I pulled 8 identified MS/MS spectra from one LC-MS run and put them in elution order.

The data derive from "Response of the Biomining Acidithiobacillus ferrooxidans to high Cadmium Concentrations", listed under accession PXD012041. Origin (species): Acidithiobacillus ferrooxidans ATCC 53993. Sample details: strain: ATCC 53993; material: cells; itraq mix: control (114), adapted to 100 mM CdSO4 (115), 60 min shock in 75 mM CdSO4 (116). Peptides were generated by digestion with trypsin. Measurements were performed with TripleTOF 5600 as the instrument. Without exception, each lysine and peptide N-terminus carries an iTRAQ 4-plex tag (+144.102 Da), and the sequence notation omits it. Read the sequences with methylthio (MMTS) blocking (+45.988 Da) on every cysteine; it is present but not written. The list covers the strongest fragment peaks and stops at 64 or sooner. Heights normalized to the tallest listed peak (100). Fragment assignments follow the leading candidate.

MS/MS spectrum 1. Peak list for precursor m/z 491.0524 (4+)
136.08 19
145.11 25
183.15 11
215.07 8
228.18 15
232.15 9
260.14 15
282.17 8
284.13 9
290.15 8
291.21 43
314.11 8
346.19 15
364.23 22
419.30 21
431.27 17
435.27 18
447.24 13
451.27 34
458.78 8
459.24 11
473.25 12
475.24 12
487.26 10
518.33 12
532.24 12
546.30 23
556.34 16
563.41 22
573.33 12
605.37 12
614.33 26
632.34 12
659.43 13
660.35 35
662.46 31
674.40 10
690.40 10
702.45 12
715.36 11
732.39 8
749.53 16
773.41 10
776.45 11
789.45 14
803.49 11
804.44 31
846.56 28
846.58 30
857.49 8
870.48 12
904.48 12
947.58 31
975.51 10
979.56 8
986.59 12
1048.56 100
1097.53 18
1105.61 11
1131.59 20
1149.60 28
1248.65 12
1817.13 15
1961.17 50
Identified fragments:
291.21 → y1
563.41 → y2
749.53 → y4
846.56 → y5
346.19 → b2
532.24 → b4
804.44 → b5
145.11 → intact tag
Likeliest peptide: SNEGKPITPSVKK
ID confidence: 90%
Calculated mass: 1960.1804 Da; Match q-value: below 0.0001

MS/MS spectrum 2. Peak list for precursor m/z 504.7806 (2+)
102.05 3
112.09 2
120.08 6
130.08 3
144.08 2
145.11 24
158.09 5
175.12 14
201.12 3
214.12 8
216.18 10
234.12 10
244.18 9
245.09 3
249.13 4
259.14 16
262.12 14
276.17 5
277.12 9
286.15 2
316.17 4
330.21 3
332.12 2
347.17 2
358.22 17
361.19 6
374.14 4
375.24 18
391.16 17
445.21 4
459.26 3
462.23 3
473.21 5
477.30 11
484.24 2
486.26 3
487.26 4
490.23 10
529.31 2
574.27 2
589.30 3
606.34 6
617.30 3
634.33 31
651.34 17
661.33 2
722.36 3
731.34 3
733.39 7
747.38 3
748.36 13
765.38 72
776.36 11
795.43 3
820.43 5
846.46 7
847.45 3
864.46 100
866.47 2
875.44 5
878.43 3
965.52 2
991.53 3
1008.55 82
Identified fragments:
175.12 → y1
276.17 → y2
375.24 → y3
651.34 → y5
765.38 → y6
244.18 → b1
358.22 → b2
634.33 → b4
733.39 → b5
158.09 → y1-NH3
259.14 → y2-NH3
487.26 → y4-NH3
747.38 → y6-H2O
748.36 → y6-NH3
617.30 → b4-NH3
216.18 → a1
477.30 → a3
1008.55 → parent
102.05 → E immonium
112.09 → R-NH3 immonium
120.08 → F immonium
145.11 → intact tag
Likeliest peptide: VNFEVTR
ID confidence: 99%
Calculated mass: 1007.5522 Da; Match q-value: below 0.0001

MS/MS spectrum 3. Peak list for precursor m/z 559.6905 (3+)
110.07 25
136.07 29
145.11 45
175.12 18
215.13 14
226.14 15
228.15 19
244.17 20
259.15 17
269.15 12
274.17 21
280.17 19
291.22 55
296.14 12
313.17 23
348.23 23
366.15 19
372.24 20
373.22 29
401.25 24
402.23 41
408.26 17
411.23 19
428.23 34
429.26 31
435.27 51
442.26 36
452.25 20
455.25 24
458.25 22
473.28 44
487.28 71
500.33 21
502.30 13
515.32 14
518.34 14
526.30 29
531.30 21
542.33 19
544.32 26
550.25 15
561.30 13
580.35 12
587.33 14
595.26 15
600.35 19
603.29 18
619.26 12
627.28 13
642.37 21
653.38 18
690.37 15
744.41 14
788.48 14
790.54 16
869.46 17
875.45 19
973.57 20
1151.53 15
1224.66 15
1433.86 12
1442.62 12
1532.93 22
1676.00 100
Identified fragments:
291.22 → y1
518.34 → y3
790.54 → y4
1433.86 → y10
373.22 → b2
600.35 → b4
580.35 → b8 2+
145.11 → intact tag
Likeliest peptide: VEINSSIKVQK
ID confidence: 90%
Calculated mass: 1676.0198 Da; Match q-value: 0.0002

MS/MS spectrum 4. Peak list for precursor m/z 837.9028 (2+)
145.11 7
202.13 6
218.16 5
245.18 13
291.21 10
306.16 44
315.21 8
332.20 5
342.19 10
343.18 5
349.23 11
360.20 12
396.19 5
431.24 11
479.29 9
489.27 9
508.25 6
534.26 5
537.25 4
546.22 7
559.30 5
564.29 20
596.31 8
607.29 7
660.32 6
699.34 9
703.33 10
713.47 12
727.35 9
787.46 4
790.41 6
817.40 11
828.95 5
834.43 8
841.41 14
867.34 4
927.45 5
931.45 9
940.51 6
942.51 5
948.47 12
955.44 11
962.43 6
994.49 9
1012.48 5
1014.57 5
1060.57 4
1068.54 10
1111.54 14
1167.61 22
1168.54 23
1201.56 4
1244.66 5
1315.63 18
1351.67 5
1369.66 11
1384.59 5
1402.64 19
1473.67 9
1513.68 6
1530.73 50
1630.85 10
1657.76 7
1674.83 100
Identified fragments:
306.16 → y2
607.29 → y5
834.43 → y7
948.47 → y8
1111.54 → y9
1168.54 → y10
1315.63 → y11
1402.64 → y12
1473.67 → y13
202.13 → b1
360.20 → b3
564.29 → b5
727.35 → b6
841.41 → b7
955.44 → b8
1068.54 → b9
1167.61 → b10
1369.66 → b12
817.40 → y7-NH3
931.45 → y8-NH3
342.19 → b3-H2O
489.27 → b4-H2O
1351.67 → b12-H2O
245.18 → a2
332.20 → a3
927.45 → a8
145.11 → intact tag
Likeliest peptide: GASFGYNNLVSDMR
ID confidence: 99%
Calculated mass: 1673.7953 Da; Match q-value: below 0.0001

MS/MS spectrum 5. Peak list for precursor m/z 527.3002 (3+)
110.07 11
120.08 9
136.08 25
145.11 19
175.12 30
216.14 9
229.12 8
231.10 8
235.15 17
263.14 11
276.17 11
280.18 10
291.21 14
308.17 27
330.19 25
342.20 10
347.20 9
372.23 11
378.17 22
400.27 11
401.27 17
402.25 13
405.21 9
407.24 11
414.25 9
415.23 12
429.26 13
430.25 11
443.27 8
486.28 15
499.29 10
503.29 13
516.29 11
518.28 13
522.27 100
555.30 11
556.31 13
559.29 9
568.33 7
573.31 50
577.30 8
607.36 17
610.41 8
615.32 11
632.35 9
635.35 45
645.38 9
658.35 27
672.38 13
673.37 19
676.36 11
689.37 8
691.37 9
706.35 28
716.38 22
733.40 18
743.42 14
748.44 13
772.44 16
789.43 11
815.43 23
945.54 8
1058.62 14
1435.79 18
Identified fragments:
175.12 → y1
632.35 → y5
733.40 → y6
945.54 → y8
1058.62 → y9
308.17 → b1
407.24 → b2
522.27 → b3
635.35 → b4
748.44 → b5
414.25 → y3-H2O
415.23 → y3-NH3
486.28 → y4-NH3
615.32 → y5-NH3
716.38 → y6-NH3
815.43 → y7-NH3
280.18 → a1
607.36 → a4
136.08 → Y immonium
Likeliest peptide: YVDLIVTEATRR
ID confidence: 99%
Calculated mass: 1578.8851 Da; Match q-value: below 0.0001

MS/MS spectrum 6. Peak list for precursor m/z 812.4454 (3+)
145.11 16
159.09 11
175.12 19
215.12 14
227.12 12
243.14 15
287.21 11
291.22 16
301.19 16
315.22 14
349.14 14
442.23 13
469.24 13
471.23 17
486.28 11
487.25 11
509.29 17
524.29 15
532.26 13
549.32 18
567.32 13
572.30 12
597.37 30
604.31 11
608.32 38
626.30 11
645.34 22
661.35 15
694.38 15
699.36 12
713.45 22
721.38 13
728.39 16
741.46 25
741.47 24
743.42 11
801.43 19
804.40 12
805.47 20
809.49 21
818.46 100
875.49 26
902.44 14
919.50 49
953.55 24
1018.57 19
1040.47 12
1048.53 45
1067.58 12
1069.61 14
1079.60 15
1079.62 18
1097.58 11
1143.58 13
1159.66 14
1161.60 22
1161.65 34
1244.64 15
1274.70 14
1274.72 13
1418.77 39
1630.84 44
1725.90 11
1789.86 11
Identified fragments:
608.32 → y5
818.46 → y7
919.50 → y8
1048.53 → y9
1161.65 → y10
1418.77 → y13
1630.84 → y15
315.22 → b2
805.47 → b5
509.29 → b7 2+
1161.60 → b9
1274.70 → b10
801.43 → y7-NH3
572.30 → b9-H2O 2+
287.21 → a2
Likeliest peptide: GLM[+15.9949]AKPDGSIIETPITANFR
ID confidence: 90%
Calculated mass: 2434.3134 Da; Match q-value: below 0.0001

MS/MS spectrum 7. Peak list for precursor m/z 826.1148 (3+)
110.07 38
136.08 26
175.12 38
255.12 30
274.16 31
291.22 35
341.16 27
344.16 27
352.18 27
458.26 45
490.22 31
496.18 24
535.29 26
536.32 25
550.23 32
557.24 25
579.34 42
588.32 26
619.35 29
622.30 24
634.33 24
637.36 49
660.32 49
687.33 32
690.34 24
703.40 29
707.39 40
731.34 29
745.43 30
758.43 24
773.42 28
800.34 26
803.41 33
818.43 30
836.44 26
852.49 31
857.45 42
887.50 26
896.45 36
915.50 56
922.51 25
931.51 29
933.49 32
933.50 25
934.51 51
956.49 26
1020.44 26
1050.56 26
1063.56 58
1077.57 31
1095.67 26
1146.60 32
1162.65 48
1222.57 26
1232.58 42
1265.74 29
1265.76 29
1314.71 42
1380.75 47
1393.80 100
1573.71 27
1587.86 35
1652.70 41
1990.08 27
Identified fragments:
175.12 → y1
579.34 → y5
707.39 → y6
934.51 → y8
1063.56 → y9
1162.65 → y10
1380.75 → y12
745.43 → b5
1314.71 → b10
690.34 → y6-NH3
818.43 → y7-NH3
857.45 → y15-H2O 2+
915.50 → b7-H2O
458.26 → b7-H2O 2+
136.08 → Y immonium
Likeliest peptide: AKAGESTYFAVEVQQSGLFR
ID confidence: 90%
Calculated mass: 2475.3002 Da; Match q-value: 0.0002

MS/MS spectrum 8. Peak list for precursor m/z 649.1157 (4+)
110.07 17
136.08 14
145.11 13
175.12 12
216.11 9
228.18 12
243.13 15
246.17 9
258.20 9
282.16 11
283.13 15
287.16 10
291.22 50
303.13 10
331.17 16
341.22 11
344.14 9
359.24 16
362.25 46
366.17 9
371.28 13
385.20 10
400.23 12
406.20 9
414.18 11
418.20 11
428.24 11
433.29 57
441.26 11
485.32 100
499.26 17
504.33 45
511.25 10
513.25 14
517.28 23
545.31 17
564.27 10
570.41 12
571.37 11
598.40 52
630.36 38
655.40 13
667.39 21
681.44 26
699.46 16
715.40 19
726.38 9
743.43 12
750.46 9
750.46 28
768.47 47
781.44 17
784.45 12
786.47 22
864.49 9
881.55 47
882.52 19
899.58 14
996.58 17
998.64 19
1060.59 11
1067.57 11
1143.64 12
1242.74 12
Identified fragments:
175.12 → y1
359.24 → y3
545.31 → y5
715.40 → y7
996.58 → y10
1143.64 → y11
1242.74 → y12
331.17 → b2
418.20 → b3
517.28 → b4
630.36 → b5
743.43 → b6
1060.59 → b22 2+
882.52 → y9-NH3
441.26 → y9-H2O 2+
499.26 → b4-H2O
110.07 → H immonium
Likeliest peptide: ADSVLIAAGGTGGHVFPALAVADALR
ID confidence: 99%
Calculated mass: 2592.4146 Da; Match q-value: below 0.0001